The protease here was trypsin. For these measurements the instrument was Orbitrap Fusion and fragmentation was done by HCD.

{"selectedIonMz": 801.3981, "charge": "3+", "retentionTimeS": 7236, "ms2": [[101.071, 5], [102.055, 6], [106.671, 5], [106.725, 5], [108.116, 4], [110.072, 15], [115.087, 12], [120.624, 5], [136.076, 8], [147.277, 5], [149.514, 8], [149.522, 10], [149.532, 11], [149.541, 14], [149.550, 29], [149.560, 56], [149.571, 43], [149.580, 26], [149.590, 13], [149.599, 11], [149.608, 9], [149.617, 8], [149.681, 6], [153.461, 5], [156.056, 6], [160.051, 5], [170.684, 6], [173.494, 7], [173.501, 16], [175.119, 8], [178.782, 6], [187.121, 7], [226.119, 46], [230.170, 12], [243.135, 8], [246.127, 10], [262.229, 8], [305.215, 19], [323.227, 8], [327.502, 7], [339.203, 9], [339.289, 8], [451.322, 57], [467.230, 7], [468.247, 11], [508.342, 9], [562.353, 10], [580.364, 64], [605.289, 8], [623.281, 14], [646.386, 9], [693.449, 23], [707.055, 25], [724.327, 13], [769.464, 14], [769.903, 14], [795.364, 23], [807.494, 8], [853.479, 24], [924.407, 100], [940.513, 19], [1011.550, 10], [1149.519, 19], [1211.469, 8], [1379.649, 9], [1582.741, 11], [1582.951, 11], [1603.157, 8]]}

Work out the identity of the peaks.
451.322 y1 | 580.364 y2 | 693.449 y3 | 853.479 y4 | 940.513 y5 | 1011.550 y6 | 623.281 b6 | 724.327 b7 | 795.364 b8 | 924.407 b9 | 1149.519 b11 | 562.353 y2-H2O | 339.203 int. PQL | 468.247 int. EPQL | 101.071 imm(Q) | 102.055 imm(E) | 110.072 imm(H) | 305.215 intact tag

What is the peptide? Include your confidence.
HGGLEETAEPQLEASC[Carbamidomethyl]LEK[TMTpro] 99%

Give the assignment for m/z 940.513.
The signal at m/z 940.513 is annotated y5: the last 5 residues (SCLEK), charge 1+.